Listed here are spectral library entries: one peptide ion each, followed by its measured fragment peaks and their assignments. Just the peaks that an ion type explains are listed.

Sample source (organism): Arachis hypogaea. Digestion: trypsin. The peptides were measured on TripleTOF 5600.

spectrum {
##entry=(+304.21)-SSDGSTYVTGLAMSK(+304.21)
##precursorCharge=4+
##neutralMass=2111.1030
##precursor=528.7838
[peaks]
451.310 ... 100% (y1)
136.074 ... 91% (Y immonium)
538.341 ... 24% (y2)
821.410 ... 24% (b6-H2O)
392.242 ... 17% (b1)
305.211 ... 16% (intact tag)
839.399 ... 16% (b6)
738.353 ... 14% (b5)
720.351 ... 14% (b5-H2O)
364.251 ... 14% (a1)
740.424 ... 12% (y4)
594.295 ... 11% (b3)
1002.443 ... 9% (b7)
669.402 ... 8% (y3)
984.443 ... 8% (b7-H2O)
651.332 ... 5% (b4)
910.545 ... 5% (y6)
}
Match confidence: 99%